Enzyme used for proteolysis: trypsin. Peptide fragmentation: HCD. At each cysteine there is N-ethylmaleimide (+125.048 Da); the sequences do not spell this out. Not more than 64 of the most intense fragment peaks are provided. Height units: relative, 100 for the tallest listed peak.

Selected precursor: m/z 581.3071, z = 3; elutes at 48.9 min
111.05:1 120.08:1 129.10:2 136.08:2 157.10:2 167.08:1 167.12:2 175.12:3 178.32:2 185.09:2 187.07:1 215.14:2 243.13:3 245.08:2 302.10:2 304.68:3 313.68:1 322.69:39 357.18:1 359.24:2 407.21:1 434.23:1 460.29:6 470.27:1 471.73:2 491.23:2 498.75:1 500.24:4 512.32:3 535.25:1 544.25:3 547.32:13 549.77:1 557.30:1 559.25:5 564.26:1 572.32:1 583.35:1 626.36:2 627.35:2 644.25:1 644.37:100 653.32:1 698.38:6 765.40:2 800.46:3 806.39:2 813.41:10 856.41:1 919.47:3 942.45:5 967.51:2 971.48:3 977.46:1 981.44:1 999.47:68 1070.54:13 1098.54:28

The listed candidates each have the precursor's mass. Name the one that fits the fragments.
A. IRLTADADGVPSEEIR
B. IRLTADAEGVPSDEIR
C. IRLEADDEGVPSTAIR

Which one? C, IRLEADDEGVPSTAIR.

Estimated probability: 99%
Identified fragments: int(GV-CO) (129.10) | int(GV) (157.10) | int(PS-H2O) (167.08) | y1 (175.12) | int(PS) (185.09) | int(AD) (187.07) | int(LE-CO) (215.14) | int(LE) (243.13) | int(DE) (245.08) | int(ADD) (302.10) | y6-H2O++ (313.68) | y6++ (322.69) | int(PSTA) (357.18) | y3 (359.24) | b7++ (407.21) | y4 (460.29) | int(RLEA) (470.27) | b8++ (471.73) | b9-H2O++ (491.23) | b9++ (500.24) | b4 (512.32) | y5 (547.32) | b10++ (549.77) | b5 (583.35) | y6-H2O (626.36) | y6-NH3 (627.35) | y6 (644.37) | b6 (698.38) | y8 (800.46) | b7 (813.41) | b8 (942.45) | a9 (971.48) | b9 (999.47) | a10 (1070.54) | b10 (1098.54)